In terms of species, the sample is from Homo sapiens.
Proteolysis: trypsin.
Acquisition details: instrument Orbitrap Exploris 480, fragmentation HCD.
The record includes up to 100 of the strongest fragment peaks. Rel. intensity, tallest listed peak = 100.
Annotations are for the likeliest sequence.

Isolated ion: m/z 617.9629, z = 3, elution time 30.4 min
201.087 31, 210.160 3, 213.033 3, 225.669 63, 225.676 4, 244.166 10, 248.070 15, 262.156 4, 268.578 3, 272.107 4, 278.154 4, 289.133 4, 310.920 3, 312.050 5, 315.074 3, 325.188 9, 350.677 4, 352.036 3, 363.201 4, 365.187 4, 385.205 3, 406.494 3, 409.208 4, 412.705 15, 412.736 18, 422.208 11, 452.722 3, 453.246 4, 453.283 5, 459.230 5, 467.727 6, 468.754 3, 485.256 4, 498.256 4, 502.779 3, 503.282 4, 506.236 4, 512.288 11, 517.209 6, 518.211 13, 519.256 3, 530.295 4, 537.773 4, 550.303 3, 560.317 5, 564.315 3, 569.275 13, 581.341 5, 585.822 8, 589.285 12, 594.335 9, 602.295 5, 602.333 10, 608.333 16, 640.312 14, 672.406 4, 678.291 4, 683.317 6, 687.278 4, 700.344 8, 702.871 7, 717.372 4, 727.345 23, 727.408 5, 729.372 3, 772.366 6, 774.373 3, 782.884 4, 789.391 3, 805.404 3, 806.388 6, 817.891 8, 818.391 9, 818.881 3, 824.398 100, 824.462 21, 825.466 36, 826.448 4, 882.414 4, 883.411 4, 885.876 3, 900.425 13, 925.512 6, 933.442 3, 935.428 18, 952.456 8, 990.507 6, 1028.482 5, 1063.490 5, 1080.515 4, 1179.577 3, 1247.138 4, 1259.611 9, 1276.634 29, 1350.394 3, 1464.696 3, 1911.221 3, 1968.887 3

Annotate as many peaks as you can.
y2 +MK at 278.15, y3 +S at 365.19, y4 +G at 422.21, y5 +F at 569.28, y6 +A at 640.31, y7 +S at 727.35, y8 +P at 824.40, y8^2 at 412.71, y9 +Q at 952.46, y10 +Q at 1080.52, y11 +V at 1179.58, y12 +P at 1276.63, y13^2 +K at 702.87, y14^2 +C(+57.02) at 782.88, b2 +AE at 201.09, b7 at 772.37, b8 +Q at 900.43, b9 +Q at 1028.48, y8-H2O at 806.39, y9-NH3 at 935.43, y9-H2O^2 at 467.73, y10-NH3 at 1063.49, y12-NH3 at 1259.61, y14-NH3^2 at 774.37, y15-NH3^2 at 817.89, b8-H2O at 882.41, b9-NH3^2 at 506.24, internal SC(+57.02) at 248.07, internal C(+57.02)K at 289.13, internal PVQ at 325.19, internal PVQQ at 453.25, internal KPVQ at 453.28, internal C(+57.02)KPV at 485.26, y15-NH3^2 M+1 at 818.39

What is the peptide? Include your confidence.
AESC(+57.02)KPVQQPSAFGSMK (very high, 99%)

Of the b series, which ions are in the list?
b2, b7, b8 and b9.

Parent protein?
Glycogen synthase kinase-3 beta (GSK3B, P49841), residues 11 to 27.

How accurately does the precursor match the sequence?
+0.7 ppm, based on a calculated m/z of 617.9624.

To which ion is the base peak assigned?
The annotation at m/z 824.398 is y8, which stands for the last 8 residues (PSAFGSMK), charge 1+.